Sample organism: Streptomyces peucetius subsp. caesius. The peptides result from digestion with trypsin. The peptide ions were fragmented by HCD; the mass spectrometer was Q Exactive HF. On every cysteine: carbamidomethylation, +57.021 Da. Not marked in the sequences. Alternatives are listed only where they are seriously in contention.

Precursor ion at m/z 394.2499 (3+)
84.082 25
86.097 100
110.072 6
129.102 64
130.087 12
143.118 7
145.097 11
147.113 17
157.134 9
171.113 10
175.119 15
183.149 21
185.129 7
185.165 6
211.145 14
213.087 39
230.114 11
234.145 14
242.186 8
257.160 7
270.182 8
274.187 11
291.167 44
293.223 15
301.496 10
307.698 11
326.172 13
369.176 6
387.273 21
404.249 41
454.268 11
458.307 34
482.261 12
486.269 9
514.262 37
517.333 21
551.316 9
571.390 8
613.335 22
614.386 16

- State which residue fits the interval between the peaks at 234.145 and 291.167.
  The residue mass of glycine (G) is 57.021, which matches the gap of 57.022.

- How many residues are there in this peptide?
  Its length is 11 residues.

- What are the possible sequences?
  LKPDIPLIGSK (0.99)

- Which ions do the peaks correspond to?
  {"147.113": "y1", "234.145": "y2", "291.167": "y3", "404.249": "y4", "517.333": "y5", "614.386": "y6", "307.698": "y6(2+)", "242.186": "b2", "454.268": "b4", "129.102": "y1-H2O", "130.087": "y1-NH3", "326.172": "int PDI", "84.082": "immonium K-NH3", "86.097": "immonium L/I"}
Probable co-eluting peptide: IRDEVLALVR, 3+, precursor 395.24. Ions: y1 175.119, y2 274.187, y3 387.273, y4 458.307, b4 514.262, y5 571.390, b5 613.335